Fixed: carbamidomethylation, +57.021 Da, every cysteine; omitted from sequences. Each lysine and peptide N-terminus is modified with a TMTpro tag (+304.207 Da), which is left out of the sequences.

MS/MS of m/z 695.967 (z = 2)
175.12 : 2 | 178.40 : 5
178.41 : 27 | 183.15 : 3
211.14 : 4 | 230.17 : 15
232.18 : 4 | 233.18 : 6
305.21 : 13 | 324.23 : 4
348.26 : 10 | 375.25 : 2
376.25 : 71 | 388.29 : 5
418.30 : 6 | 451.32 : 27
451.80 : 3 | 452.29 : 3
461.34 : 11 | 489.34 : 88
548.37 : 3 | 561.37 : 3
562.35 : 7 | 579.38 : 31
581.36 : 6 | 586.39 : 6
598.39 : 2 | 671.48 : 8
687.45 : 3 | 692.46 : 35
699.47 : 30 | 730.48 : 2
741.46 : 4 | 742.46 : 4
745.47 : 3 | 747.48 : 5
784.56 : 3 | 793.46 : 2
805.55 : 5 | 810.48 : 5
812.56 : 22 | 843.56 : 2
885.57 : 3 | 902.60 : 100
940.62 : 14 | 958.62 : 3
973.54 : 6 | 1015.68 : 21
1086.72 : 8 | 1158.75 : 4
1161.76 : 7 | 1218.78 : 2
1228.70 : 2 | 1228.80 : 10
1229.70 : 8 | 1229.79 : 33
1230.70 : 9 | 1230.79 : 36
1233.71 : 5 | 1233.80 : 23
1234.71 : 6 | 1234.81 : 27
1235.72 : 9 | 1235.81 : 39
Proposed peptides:
* ALPIIQK, almost certain
Chemical formula: C53[13C]14H117N11[15N]4O15 | Theoretical neutral mass: 1389.9205 Da | Share of listed intensity explained: 60% | Cleavages seen: 6 of 6 | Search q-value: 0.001 | From protein: Perilipin-2 (PLIN2, Q99541) | Location: 65-71 | Measured neutral mass: 1389.919 Da | Peptide ends: one end was not made by the enzyme
What each peak is:
| m/z | ion |
|---|---|
| 183.15 | int. LP-CO |
| 211.14 | int. LP |
| 305.21 | tag ion |
| 324.23 | int. LPI |
| 348.26 | a1 |
| 376.25 | b1 |
| 451.32 | y1 |
| 451.80 | y5^2 |
| 452.29 | int. PIIQ |
| 461.34 | a2 |
| 489.34 | b2 |
| 561.37 | y2-H2O |
| 562.35 | y2-NH3 |
| 579.38 | y2 |
| 586.39 | b3 |
| 671.48 | a4 |
| 687.45 | precursor-NH3^2 |
| 692.46 | y3 |
| 699.47 | b4 |
| 784.56 | a5 |
| 805.55 | y4 |
| 812.56 | b5 |
| 885.57 | y5-NH3 |
| 902.60 | y5 |
| 940.62 | b6 |
| 1015.68 | y6 |

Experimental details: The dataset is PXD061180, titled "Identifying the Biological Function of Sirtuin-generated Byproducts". The sample was taken from Homo sapiens. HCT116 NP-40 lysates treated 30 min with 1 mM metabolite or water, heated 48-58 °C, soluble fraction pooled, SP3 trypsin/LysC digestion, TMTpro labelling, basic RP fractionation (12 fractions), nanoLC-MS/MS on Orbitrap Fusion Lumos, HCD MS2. Recorded for this sample: strain: HCT116; material: cell lysate; extract: soluble fraction after 48-58 °C heat gradient; multiplexed treatments: water control, O-acetyl-ADP-ribose, ADP-ribose, nicotinamide, NAD, AMP (1 mM each). The proteins were cleaved with trypsin. Measured on Orbitrap Fusion Lumos (HCD).